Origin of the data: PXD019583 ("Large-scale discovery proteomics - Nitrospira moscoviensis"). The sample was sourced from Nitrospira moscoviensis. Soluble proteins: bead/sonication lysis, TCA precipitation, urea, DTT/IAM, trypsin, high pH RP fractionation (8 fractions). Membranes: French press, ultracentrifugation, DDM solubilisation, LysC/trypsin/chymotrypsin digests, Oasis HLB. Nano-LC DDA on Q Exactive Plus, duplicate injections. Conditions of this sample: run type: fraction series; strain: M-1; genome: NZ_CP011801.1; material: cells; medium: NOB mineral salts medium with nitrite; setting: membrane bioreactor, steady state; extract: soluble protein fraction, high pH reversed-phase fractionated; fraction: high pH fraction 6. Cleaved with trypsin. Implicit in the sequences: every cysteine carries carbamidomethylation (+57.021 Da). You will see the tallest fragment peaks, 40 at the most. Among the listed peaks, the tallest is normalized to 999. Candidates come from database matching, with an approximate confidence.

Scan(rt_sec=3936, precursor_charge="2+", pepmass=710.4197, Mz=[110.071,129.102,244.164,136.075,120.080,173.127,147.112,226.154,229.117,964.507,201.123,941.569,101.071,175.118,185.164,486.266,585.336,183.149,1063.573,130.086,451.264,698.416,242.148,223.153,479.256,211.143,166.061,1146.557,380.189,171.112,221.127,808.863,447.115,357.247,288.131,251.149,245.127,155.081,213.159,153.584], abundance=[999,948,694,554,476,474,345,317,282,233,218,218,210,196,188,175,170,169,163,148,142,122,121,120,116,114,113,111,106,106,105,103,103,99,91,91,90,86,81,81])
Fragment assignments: 147.112 is y(1) | 244.164 is y(2) | 357.247 is y(3) | 941.569 is y(8) | 229.117 is b(2) | 479.256 is b(4) | 964.507 is b(8) | 1063.573 is b(9) | 129.102 is y(1)-H2O | 130.086 is y(1)-NH3 | 226.154 is y(2)-H2O | 201.123 is a(2) | 451.264 is a(4) | 183.149 is int LP-CO | 185.164 is int VL-CO | 211.143 is int LP | 213.159 is int VL | 223.153 is int IH-CO | 242.148 is int LQ | 245.127 is int PF | 251.149 is int IH | 380.189 is int EIH | 486.266 is int PFLQ | 585.336 is int PFLQV | 698.416 is int PFLQVL | 101.071 is immonium Q | 110.071 is immonium H | 120.080 is immonium F
Ranked matches:
* VEIHPFLQVLPK - 0.99
PTMs: none
Theoretical neutral mass: 1418.8286 Da
Precursor neutral mass: 1418.825 Da
Order not shown by the fragments: V1-E2, I3-H4, P5-Q8